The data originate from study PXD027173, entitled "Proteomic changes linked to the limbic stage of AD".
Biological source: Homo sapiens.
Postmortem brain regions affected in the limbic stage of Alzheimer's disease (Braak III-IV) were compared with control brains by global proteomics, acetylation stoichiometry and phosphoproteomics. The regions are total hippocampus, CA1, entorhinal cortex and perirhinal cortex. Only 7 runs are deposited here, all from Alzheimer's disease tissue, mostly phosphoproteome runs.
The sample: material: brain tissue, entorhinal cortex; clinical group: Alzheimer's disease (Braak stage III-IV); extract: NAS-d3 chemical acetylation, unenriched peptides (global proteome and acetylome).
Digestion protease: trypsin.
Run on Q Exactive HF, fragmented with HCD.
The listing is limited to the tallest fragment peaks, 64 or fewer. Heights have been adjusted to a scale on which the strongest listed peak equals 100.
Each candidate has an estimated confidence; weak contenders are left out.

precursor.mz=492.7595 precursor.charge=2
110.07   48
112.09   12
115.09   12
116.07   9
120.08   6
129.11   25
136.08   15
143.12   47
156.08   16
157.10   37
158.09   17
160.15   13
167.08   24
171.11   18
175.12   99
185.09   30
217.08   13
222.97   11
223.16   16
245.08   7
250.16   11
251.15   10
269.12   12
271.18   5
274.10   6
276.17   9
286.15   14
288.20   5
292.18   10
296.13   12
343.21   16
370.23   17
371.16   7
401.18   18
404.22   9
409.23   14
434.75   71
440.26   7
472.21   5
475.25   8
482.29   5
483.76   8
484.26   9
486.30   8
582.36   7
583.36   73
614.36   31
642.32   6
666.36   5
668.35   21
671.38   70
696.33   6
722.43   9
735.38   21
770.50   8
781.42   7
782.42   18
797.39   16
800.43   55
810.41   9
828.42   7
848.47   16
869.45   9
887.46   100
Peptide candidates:
  PSEGPLQTR (prob. 99%)
Modifications: none | Elemental formula: C41H69N13O15 | Precursor error: +0.9 ppm | Share of listed intensity explained: 45% | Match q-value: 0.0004 | Protein: Clathrin heavy chain 1 (CLTC, Q00610) | Organism: Homo sapiens | Residues whose order the peaks leave open: P5-L6
Ion assignments:
110.07   48 (unknown)
112.09   12 (immonium R-NH3)
115.09   12 (unknown)
116.07   9 (unknown)
120.08   6 (unknown)
129.11   25 (unknown)
136.08   15 (unknown)
143.12   47 (unknown)
156.08   16 (unknown)
157.10   37 (a2)
158.09   17 (y1-NH3)
160.15   13 (unknown)
167.08   24 (b2-H2O)
171.11   18 (unknown)
175.12   99 (y1)
185.09   30 (b2)
217.08   13 (SE internal)
222.97   11 (unknown)
223.16   16 (unknown)
245.08   7 (unknown)
250.16   11 (unknown)
251.15   10 (unknown)
269.12   12 (unknown)
271.18   5 (unknown)
274.10   6 (SEG internal)
276.17   9 (y2)
286.15   14 (unknown)
288.20   5 (unknown)
292.18   10 (unknown)
296.13   12 (b3-H2O)
343.21   16 (unknown)
370.23   17 (unknown)
371.16   7 (b4)
401.18   18 (unknown)
404.22   9 (y3)
409.23   14 (unknown)
434.75   71 (unknown)
440.26   7 (unknown)
472.21   5 (unknown)
475.25   8 (unknown)
482.29   5 (unknown)
483.76   8 (prec-H2O^2)
484.26   9 (prec-H2O^2 isotope)
486.30   8 (unknown)
582.36   7 (unknown)
583.36   73 (unknown)
614.36   31 (y5)
642.32   6 (unknown)
666.36   5 (unknown)
668.35   21 (unknown)
671.38   70 (y6)
696.33   6 (unknown)
722.43   9 (unknown)
735.38   21 (unknown)
770.50   8 (unknown)
781.42   7 (unknown)
782.42   18 (y7-H2O)
797.39   16 (unknown)
800.43   55 (y7)
810.41   9 (unknown)
828.42   7 (unknown)
848.47   16 (unknown)
869.45   9 (y8-H2O)
887.46   100 (y8)